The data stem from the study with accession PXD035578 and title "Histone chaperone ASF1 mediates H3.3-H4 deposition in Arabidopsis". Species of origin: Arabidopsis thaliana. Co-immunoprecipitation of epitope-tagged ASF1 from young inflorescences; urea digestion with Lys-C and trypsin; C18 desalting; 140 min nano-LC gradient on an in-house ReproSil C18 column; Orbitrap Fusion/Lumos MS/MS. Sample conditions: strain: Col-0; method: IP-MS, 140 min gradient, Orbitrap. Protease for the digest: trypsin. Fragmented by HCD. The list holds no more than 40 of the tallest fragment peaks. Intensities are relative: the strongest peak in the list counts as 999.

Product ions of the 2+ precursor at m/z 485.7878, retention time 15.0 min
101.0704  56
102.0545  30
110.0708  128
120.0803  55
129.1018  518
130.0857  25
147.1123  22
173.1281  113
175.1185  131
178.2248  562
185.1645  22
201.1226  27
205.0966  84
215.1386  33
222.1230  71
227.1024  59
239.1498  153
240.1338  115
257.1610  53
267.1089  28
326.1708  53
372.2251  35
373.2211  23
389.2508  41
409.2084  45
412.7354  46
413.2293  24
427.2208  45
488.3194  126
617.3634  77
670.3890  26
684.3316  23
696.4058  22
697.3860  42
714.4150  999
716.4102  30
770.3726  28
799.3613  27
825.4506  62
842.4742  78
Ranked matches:
* KQPEVTIR	99%
Modifications: none | Chemical formula: C42H75N13O13 | Calculated mass: 969.5607 Da | Precursor mass error: +0.3 ppm | Bonds covered: 6 of 7 | Neutral mass: 969.561 Da | Order taken from the database: T6-I7
Peak annotations:
immonium Q: 101.0704
immonium E: 102.0545
internal-VT-CO: 173.1281
y1: 175.1185
internal-VT: 201.1226
internal-TI: 215.1386
internal-PE: 227.1024
b2-H2O: 239.1498
b2-NH3: 240.1338
b2: 257.1610
internal-PEV: 326.1708
y3-NH3: 372.2251
y3: 389.2508
y7-H2O(2+): 412.7354
y7-NH3(2+): 413.2293
internal-PEVT: 427.2208
y4: 488.3194
y5: 617.3634
y6-H2O: 696.4058
y6-NH3: 697.3860
y6: 714.4150
y7-NH3: 825.4506
y7: 842.4742